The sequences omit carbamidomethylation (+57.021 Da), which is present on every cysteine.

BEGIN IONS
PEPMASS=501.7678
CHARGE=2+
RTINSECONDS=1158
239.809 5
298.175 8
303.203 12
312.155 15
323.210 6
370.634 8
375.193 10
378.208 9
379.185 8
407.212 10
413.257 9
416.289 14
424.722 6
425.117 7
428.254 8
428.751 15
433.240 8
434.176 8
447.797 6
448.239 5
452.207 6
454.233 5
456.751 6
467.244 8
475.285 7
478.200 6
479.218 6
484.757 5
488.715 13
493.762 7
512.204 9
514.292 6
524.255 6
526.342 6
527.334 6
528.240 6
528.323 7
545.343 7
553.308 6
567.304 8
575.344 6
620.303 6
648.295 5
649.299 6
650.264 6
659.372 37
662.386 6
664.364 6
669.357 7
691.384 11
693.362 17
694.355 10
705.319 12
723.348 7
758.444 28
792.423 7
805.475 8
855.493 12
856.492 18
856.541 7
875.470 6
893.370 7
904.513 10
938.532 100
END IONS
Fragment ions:
  303.203 y3 +GVK
  416.289 y4 +L
  659.372 y6 +DQ
  758.444 y7 +V
  855.493 y8 +P
  428.254 y8(2+)
  693.362 b7-64
  792.423 b8-64
Possible sequences:
  M[+15.9949]PVDQLGVK (firm, 99%)
Elemental formula: C43H75N11O14S; Monoisotopic mass: 1001.5216 Da; Precursor error: -0.5 ppm; Bond coverage: 5 of 8; Protein match: Oligopeptide ABC transporter, periplasmic oligopeptide-binding protein (BruAb2_0685, Q577U2); Position in protein: 138-146; Neutral mass: 1001.521 Da

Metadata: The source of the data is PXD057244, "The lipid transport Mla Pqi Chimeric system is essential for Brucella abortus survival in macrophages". Source organism: Brucella abortus. Sample details: material: cell lysate; extract: Strep-tag affinity pull-down of MpcA (MagStrep XT beads). The proteins were cleaved with trypsin. Note that the instrument was timsTOF Pro.